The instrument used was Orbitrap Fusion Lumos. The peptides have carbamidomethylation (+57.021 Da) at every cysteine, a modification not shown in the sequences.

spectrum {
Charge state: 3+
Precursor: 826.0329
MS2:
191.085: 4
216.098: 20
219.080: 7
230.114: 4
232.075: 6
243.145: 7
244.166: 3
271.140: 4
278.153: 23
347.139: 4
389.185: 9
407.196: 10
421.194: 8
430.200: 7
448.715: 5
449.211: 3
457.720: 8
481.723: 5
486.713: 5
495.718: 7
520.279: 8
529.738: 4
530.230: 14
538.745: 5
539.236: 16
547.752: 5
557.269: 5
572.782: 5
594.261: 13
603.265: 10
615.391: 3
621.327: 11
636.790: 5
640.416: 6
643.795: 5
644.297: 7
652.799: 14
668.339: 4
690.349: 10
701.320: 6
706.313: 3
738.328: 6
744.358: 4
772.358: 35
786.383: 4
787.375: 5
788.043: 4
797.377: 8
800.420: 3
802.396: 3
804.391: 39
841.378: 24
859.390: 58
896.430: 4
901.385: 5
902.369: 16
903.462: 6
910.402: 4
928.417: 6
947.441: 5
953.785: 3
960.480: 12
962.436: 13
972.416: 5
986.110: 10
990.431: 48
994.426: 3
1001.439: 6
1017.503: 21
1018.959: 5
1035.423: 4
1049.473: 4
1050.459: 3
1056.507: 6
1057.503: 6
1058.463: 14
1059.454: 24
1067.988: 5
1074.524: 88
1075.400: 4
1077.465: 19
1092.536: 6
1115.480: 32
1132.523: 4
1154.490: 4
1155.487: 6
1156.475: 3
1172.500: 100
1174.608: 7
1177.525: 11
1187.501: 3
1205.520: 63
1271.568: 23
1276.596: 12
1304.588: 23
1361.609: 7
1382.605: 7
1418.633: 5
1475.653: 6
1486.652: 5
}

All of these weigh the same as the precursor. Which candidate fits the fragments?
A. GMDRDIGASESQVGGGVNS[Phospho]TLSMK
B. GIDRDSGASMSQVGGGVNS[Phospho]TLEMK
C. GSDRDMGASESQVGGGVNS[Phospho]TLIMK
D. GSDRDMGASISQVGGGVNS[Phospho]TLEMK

Answer B: GIDRDSGASMSQVGGGVNS[Phospho]TLEMK. How many b and y ions match? 2 for A, 30 for B, 2 for C and 26 for D.

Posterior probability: 0.98
Annotation:
191.085: internal-SM-CO
216.098: internal-SQ
219.080: internal-SM
271.140: internal-GVN
278.153: y2
347.139: internal-MSQ
389.185: y3-H2O
407.196: y3
421.194: b9-H2O^2
430.200: b9^2
486.713: b10-H2O^2
495.718: b10^2
520.279: y4
529.738: y9^2
530.230: b11-H2O^2
539.236: b11^2
557.269: b5
594.261: b12-H2O^2
603.265: b12^2
621.327: y5
643.795: b13-H2O^2
644.297: b6
652.799: b13^2
690.349: y6-H3PO4
701.320: b7
738.328: b16^2
744.358: a8
772.358: b8
804.391: y7-H3PO4
841.378: b9-H2O
859.390: b9
902.369: y7
903.462: y8-H3PO4
960.480: y9-H3PO4
962.436: a10
972.416: b10-H2O
990.431: b10
1001.439: y8
1017.503: y10-H3PO4
1049.473: a11
1050.459: a11+i
1058.463: y9
1059.454: b11-H2O
1074.524: y11-H3PO4
1077.465: b11
1115.480: y10
1154.490: y11-H2O
1172.500: y11
1177.525: a12
1187.501: b12-H2O
1205.520: b12
1271.568: y12
1276.596: a13
1304.588: b13
1361.609: b14
1382.605: y13-NH3
1418.633: b15
1475.653: b16
1486.652: y14